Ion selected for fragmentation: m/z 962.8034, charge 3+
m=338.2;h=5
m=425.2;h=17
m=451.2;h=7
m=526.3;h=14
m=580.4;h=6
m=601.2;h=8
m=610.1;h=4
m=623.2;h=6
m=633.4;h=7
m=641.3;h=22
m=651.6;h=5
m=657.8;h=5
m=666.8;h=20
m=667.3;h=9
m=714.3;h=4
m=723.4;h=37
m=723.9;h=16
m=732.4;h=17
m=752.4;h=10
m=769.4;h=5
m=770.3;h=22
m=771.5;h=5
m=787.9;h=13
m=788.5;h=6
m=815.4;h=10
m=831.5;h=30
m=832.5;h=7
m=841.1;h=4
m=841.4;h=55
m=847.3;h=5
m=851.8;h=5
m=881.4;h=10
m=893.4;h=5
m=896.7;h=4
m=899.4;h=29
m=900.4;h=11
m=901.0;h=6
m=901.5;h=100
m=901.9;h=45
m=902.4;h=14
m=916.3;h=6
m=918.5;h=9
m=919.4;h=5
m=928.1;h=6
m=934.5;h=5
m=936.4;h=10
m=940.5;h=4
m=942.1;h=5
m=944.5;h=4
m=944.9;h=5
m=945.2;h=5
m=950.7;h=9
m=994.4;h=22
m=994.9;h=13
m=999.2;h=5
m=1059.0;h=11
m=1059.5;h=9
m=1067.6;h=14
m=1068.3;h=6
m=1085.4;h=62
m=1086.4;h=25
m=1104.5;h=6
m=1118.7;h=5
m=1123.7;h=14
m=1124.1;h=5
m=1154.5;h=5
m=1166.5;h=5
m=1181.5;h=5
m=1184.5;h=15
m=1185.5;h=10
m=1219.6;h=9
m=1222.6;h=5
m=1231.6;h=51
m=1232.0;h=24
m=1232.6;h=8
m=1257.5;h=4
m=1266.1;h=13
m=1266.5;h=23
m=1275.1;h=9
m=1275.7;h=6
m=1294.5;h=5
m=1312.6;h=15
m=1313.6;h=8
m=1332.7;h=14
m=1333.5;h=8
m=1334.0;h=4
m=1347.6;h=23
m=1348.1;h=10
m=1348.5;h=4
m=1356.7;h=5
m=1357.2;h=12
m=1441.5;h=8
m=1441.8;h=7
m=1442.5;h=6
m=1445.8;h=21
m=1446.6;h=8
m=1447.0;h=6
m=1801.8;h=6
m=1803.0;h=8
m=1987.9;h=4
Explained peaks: 338.2 [y2], 425.2 [y3], 526.3 [y4], 641.3 [y5], 770.3 [y6], 899.4 [y7], 1085.4 [y8], 1184.5 [y9], 1312.6 [y10], 633.4 [b4], 732.4 [b5], 831.5 [b6], 918.5 [b7], 1104.5 [b9], 1219.6 [b10], 1332.7 [b11], 666.8 [b11^2], 1445.8 [b12], 723.4 [b12^2], 787.9 [b13^2], 901.5 [b15^2], 994.4 [b16^2], 1059.0 [b17^2], 1123.7 [b18^2], 1231.6 [b20^2], 1275.1 [b21^2], 1356.7 [b22^2], 623.2 [y5-18], 752.4 [y6-18], 881.4 [y7-18], 1166.5 [y9-18], 1294.5 [y10-18], 1118.7 [y19-18^2], 657.8 [b11-18^2], 1222.6 [b20-18^2], 1266.1 [b21-18^2], 1347.6 [b22-18^2], 771.5 [y6+i], 832.5 [b6+i], 900.4 [y7+i], 919.4 [b7+i], 1086.4 [y8+i], 1185.5 [y9+i], 1313.6 [y10+i], 1333.5 [b11+i], 1446.6 [b12+i]
Proposed sequence: (+304.21)-AEGAVVSGEDLIEQVWEEDTSYR (very high)
Modified residues: a TMTpro tag on the N-terminus
Formula: C119[13C]7H193N29[15N]2O46
Monoisotopic mass: 2885.3892 Da
Bonds covered: 18 of 22
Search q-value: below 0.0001
Taxon: Streptomyces formicae
Measured neutral mass: 2885.388 Da

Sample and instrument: The analysed material came from Streptomyces formicae. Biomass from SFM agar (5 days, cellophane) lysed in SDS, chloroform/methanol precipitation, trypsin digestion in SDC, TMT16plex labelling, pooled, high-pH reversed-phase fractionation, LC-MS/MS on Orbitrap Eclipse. Sample conditions: material: whole-cell biomass; medium: SFM agar; time: 5 days growth. The proteins underwent trypsin digestion. Spectra were acquired by CID fragmentation; the instrument was Orbitrap Eclipse. Fragments were measured at unit resolution, so match them within 0.5 m/z.